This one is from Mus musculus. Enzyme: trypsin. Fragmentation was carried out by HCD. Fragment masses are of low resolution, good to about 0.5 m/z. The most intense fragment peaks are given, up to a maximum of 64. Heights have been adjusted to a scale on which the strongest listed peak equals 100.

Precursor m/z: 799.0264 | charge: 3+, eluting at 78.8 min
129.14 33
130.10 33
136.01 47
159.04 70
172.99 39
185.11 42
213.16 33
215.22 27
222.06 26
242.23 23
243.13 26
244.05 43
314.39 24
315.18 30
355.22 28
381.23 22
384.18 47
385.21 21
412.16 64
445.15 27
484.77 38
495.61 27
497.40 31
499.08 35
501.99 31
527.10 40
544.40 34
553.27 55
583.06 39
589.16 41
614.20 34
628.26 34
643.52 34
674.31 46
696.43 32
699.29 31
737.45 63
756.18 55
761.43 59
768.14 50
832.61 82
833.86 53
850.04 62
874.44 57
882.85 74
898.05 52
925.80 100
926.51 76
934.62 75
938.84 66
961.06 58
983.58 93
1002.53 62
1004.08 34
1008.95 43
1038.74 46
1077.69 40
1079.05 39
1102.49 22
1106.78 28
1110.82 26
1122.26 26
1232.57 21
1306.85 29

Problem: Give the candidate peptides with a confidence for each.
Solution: EGGWDSVQDWM[Oxidation]DVLSGGEKQR
ID confidence: 99%

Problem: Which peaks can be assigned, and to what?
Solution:
159.04,Imm-W
244.05,b3
381.23,y7(2+)
674.31,y6
756.18,y20(3+)
761.43,y7 or b13(2+)
874.44,y8
882.85,y15(2+)
925.80,y16(2+)
983.58,y17(2+)
1110.82,b20(2+)

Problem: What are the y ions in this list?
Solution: y6, y7, y8, y15, y16, y17 and y20.

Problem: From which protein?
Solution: ATP-binding cassette sub-family D member 3 (Abcd3, P55096), residues 558 to 578.

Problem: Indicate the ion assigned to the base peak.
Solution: That's y16(2+) at m/z 925.80, in other words the last 16 residues (SVQDWMDVLSGGEKQR), charge 2+.